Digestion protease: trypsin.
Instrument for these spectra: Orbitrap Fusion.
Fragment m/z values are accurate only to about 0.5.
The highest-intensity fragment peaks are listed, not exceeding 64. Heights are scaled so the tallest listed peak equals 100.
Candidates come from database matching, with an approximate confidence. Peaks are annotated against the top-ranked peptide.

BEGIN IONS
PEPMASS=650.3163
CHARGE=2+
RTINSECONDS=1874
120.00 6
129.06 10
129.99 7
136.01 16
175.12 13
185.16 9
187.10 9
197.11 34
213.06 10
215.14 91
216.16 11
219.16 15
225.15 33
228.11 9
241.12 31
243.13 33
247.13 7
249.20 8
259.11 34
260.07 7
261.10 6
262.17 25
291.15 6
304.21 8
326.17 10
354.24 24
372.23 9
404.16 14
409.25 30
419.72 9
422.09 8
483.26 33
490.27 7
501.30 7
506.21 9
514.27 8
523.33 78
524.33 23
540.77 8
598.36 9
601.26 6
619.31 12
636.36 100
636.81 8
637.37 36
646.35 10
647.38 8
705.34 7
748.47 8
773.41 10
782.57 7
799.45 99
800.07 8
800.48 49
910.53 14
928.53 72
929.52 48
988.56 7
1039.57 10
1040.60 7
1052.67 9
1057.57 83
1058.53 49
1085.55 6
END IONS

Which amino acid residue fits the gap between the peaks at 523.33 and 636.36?
A difference of 113.03 is observed; it matches leucine or isoleucine (L/I), residue mass 113.08.

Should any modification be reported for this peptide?
None to report.

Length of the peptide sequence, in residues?
10 residues.

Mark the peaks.
y1 +R = 175.12, y2 +S = 262.17, y3 +F = 409.25, y4 +N = 523.33, y5 +L = 636.36, y6 +Y = 799.45, y7 +E = 928.53, y8 +E = 1057.57, b2 +EL = 243.13, b3 +E = 372.23, b4 +E = 501.30, y4-NH3 = 506.21, y5-NH3 = 619.31, y7-H2O = 910.53, y8-H2O = 1039.57, b2-H2O = 225.15, b3-H2O = 354.24, b4-H2O = 483.26, b5-H2O = 646.35, a2 = 215.14, imm(F) = 120.00, imm(Y) = 136.01, y4+i = 524.33, y7+i = 929.52, y8-H2O+i = 1040.60, y8+i = 1058.53

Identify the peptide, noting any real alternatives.
ELEEYLNFSR
P(correct): 99%
Could also be: none in contention

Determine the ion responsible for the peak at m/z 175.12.
For m/z 175.12, the assignment is y1: the last residue (R), charge 1+.

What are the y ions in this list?
y1, y2, y3, y4, y5, y6, y7 and y8.

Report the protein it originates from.
Uncharacterized protein (Nmar_1044, A9A3K8), residues 23 to 32.

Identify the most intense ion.
m/z 636.36 is identified as y5, representing the last 5 residues (LNFSR), charge 1+.